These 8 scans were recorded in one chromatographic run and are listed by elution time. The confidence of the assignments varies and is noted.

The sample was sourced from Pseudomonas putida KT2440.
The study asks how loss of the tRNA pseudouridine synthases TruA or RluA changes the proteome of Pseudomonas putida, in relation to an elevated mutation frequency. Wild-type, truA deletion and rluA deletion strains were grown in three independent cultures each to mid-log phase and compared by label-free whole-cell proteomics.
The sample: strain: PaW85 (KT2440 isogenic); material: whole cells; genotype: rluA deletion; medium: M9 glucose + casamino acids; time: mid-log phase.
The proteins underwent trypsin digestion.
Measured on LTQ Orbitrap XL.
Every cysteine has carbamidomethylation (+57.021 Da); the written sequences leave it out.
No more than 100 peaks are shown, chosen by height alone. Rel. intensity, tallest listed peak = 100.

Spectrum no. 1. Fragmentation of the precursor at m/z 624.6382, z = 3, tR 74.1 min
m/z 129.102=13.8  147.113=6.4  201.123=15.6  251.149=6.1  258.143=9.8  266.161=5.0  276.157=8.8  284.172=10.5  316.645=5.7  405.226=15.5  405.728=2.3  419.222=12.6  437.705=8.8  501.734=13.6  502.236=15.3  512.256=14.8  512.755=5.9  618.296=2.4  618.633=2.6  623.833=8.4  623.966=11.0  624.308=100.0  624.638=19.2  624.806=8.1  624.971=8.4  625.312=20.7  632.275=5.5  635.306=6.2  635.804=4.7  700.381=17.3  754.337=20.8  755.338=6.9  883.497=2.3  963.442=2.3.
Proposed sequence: DLFRPAHADYTYHHK picked at isotope +1
Match confidence: very likely
Source protein: Chorismate synthase (aroC, Q88LU7) | Observed mass: 1870.893 Da (M+1 peak)
Peak identities: 147.11 y1, 284.17 y2, 963.44 y7, 700.38 b6, 419.22 b7 2+, 512.26 b9 2+, 129.10 y1-H2O, 266.16 y2-H2O, 635.31 b11-H2O 2+, 201.12 a2, 618.30 precursor-H2O 3+, 624.31 precursor 3+, 512.76 b9 2+ M+1, 618.63 precursor-H2O 3+ M+1, 624.64 precursor 3+ M+1, 624.97 precursor 3+ M+2, 635.80 b11-H2O 2+ M+1

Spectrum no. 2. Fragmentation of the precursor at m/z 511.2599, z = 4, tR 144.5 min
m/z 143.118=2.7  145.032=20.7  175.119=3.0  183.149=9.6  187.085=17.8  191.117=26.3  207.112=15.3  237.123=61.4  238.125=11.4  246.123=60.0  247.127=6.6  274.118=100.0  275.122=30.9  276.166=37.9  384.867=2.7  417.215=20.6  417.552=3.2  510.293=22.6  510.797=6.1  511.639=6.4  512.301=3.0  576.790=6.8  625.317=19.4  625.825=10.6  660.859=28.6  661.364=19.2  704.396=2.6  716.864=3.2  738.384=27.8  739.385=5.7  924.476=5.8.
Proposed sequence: AYGIASTGAPPMSVPHLDTR picked at isotope +1
Match confidence: very likely
Source protein: Probable malate:quinone oxidoreductase 2 (mqo2, Q88NF9) | Observed mass: 2041.010 Da (M+1 peak)
Peak identities: 175.12 y1, 276.17 y2, 738.38 y6, 924.48 y8, 576.79 y10 2+, 384.87 y10 3+, 625.32 y11 2+, 417.22 y11 3+, 274.12 b3-H2O, 207.11 a2, 275.12 b3-H2O M+1, 417.55 y11 3+ M+1, 739.39 y6 M+1

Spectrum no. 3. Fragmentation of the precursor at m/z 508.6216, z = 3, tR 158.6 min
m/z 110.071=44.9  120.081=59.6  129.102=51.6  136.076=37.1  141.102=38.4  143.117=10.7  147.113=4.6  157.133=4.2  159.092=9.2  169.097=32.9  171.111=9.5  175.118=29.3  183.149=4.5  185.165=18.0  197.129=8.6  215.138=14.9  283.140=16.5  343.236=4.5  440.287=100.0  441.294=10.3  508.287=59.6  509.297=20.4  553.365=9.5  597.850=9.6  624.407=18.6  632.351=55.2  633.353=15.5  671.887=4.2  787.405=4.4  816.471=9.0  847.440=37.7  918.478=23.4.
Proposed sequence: NTQLAEELALPPVK picked at isotope +1
Match confidence: very likely
Source protein: Iron-sulfur cluster assembly scaffold protein IscU (iscU, Q88PK7) | Observed mass: 1522.843 Da (M+1 peak)
Peak identities: 147.11 y1, 343.24 y3, 440.29 y4, 553.37 y5, 624.41 y6, 129.10 y1-H2O, 508.29 precursor 3+, 441.29 y4 M+1

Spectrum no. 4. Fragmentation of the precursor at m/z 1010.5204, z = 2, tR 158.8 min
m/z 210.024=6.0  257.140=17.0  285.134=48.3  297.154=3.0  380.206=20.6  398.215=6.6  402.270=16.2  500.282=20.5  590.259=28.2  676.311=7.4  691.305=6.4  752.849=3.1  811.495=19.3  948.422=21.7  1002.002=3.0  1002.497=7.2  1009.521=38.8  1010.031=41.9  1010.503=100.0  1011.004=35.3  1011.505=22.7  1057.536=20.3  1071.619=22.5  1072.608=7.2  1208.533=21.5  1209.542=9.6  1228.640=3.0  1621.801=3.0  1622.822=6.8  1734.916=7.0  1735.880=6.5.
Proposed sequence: HFLYDSANPYPQAIALAK picked at isotope +1
Match confidence: very likely
Source protein: Isoquinoline 1-oxidoreductase, beta subunit (PP_3622, Q88GU5) | Observed mass: 2019.026 Da (M+1 peak)
Peak identities: 402.27 y4, 811.50 y8, 1071.62 y10, 1621.80 y15, 1734.92 y16, 285.13 b2, 398.22 b3, 676.31 b5, 948.42 b8, 1208.53 b10, 752.85 b13 2+, 380.21 b3-H2O, 257.14 a2, 297.15 PQA internal, 1209.54 b10 M+1

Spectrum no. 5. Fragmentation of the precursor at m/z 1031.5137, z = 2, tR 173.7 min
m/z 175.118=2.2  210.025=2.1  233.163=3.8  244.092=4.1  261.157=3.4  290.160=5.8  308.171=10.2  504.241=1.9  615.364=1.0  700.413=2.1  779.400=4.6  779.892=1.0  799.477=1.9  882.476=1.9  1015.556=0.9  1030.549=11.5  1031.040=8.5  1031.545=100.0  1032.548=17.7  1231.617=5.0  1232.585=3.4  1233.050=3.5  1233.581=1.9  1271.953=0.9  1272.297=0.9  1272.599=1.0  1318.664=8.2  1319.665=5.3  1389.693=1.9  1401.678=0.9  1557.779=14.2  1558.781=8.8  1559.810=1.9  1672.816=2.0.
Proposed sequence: LFQDPAASSESEVANLVQR picked at isotope +1
Match confidence: near certain
Source protein: Amidotransferase (yafJ, Q88E85) | Observed mass: 2061.013 Da (M+1 peak)
Peak identities: 175.12 y1, 700.41 y6, 799.48 y7, 1015.56 y9, 1231.62 y11, 1318.66 y12, 1389.69 y13, 1557.78 y15, 779.40 y15 2+, 1672.82 y16, 261.16 b2, 504.24 b4, 233.16 a2, 244.09 QD internal, 1319.67 y12 M+1, 1558.78 y15 M+1

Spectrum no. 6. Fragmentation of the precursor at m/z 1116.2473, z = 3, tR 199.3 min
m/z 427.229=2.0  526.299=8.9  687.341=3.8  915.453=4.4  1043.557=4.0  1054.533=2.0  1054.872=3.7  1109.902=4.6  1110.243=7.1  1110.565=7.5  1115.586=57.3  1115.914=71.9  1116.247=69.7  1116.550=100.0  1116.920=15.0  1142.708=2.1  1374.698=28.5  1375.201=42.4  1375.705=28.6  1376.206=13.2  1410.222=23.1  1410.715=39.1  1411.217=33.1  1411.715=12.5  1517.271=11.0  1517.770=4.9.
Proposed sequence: ALQNVAPSQLADRNLFDFTSLKIDENATPR picked at isotope +2
Match confidence: toss-up
Observed mass: 3345.720 Da (M+2 peak)
Peak identities: 687.34 y6, 915.45 y8, 1043.56 y9, 1374.70 y24 2+, 1410.22 y25 2+, 427.23 b4, 526.30 b5, 1109.90 precursor-NH3 3+, 1115.59 precursor 3+, 1110.24 precursor-NH3 3+ M+1, 1115.91 precursor 3+ M+1, 1116.25 precursor 3+ M+2, 1375.20 y24 2+ M+1, 1375.71 y24 2+ M+2, 1376.21 y24 2+ M+3, 1410.72 y25 2+ M+1, 1411.22 y25 2+ M+2, 1411.72 y25 2+ M+3

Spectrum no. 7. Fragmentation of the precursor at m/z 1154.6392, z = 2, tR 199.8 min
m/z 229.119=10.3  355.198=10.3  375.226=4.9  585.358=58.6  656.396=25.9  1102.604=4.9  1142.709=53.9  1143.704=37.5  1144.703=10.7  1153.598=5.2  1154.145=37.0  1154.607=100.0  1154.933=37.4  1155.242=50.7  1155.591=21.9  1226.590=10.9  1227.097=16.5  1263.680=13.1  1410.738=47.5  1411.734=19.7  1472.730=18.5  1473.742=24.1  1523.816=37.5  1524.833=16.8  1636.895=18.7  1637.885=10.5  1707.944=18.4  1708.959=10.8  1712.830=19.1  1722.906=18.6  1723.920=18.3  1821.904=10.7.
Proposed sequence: LSATVQALLFENNHLAPIVEK picked at isotope +1
Match confidence: very likely
Source protein: Mannosyltransferase (PP_1780, Q88LZ6) | Observed mass: 2307.264 Da (M+1 peak)
Peak identities: 375.23 y3, 585.36 y5, 656.40 y6, 1263.68 y11, 1410.74 y12, 1523.82 y13, 1636.90 y14, 1707.94 y15, 1722.91 b16, 355.20 b4-H2O, 229.12 VE internal, 1411.73 y12 M+1, 1637.89 y14 M+1, 1708.96 y15 M+1, 1723.92 b16 M+1

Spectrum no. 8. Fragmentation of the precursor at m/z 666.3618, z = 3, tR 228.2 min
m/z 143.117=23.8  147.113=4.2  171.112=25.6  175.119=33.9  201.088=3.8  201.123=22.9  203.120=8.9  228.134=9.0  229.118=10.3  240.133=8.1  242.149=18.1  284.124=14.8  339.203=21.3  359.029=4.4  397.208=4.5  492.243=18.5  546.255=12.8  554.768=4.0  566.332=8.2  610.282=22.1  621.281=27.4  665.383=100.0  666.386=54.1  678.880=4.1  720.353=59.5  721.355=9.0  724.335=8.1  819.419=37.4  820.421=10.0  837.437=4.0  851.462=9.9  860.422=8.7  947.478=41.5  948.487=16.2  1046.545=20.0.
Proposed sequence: GLAEAGLPAAVVQVVETTDR picked at isotope +1
Match confidence: likely
Not ruled out: GLAAADLPAAVVQVVETTDR picked at isotope +1 - long shot
Observed mass: 1996.064 Da (M+1 peak)
Peak identities (best match): 175.12 y1, 492.24 y4, 621.28 y5, 720.35 y6, 819.42 y7, 947.48 y8, 1046.55 y9, 171.11 b2, 242.15 b3, 851.46 b10, 143.12 a2, 201.09 AE internal, 201.12 VE-CO internal, 228.13 VQ internal, 229.12 VE internal, 240.13 PAA internal, 339.20 AGLP internal, 566.33 PAAVVQ internal, 721.36 y6 M+1, 820.42 y7 M+1, 948.49 y8 M+1